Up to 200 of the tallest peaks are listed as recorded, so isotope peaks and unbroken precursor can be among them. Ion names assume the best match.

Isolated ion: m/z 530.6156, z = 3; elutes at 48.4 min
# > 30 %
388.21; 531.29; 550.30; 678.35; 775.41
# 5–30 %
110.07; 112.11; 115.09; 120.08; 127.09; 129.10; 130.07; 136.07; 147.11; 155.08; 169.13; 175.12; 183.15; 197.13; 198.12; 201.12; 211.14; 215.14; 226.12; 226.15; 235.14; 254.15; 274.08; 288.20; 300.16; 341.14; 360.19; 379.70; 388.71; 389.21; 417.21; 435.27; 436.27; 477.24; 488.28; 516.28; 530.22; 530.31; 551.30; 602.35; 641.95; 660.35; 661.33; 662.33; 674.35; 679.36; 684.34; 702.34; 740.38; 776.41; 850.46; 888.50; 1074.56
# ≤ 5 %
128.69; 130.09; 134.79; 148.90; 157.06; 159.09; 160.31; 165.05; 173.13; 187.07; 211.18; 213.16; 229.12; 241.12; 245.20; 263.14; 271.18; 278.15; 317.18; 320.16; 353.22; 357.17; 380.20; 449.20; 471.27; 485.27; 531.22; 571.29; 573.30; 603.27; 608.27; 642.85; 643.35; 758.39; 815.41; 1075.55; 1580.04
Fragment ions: 175.12 -> y1; 288.20 -> y2; 435.27 -> y3; 550.30 -> y4; 678.35 -> y5; 775.41 -> y6; 388.21 -> y6^2+; 888.50 -> y7; 1074.56 -> y9; 155.08 -> b2; 254.15 -> b3; 417.21 -> b4; 516.28 -> b5; 573.30 -> b6; 702.34 -> b7; 271.18 -> y2-NH3; 660.35 -> y5-H2O; 661.33 -> y5-NH3; 758.39 -> y6-NH3; 379.70 -> y6-NH3^2+; 684.34 -> b7-H2O; 127.09 -> a2; 226.15 -> a3; 389.21 -> a4; 488.28 -> a5; 169.13 -> internal PV-CO; 183.15 -> internal LP-CO; 187.07 -> internal GE; 197.13 -> internal PV; 198.12 -> internal PQ-CO; 211.14 -> internal LP; 226.12 -> internal PQ; 235.14 -> internal VY-CO; 263.14 -> internal VY; 300.16 -> internal GEL; 320.16 -> internal YVG; 341.14 -> internal PQD; 360.19 -> internal PVY; 449.20 -> internal YVGE; 120.08 -> imm. F; 136.07 -> imm. Y; 380.20 -> y6-NH3^2+ isotope; 388.71 -> y6^2+ isotope; 436.27 -> y3 isotope; 551.30 -> y4 isotope; 662.33 -> y5-NH3 isotope; 679.36 -> y5 isotope; 776.41 -> y6 isotope; 1075.55 -> y9 isotope
Peptide: GPVYVGELPQDFLR - confident
Formula: C74H112N18O21 | Calculated monoisotopic mass: 1588.8249 Da | Mass error: +0.0 ppm | Explained intensity: 72% | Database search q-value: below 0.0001 | Source protein: Toll-interacting protein (TOLLIP, A0A8C0PDU3) | Position in protein: 10-23 | Organism: Canis lupus | Order taken from the database: G1-P2

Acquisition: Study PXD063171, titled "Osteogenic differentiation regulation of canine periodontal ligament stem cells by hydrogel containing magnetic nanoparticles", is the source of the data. Sample organism: Canis lupus lupus. Experimental condition: material: periodontal ligament stem cells. Digestion of the proteins employed trypsin. Analysis was carried out on Q Exactive.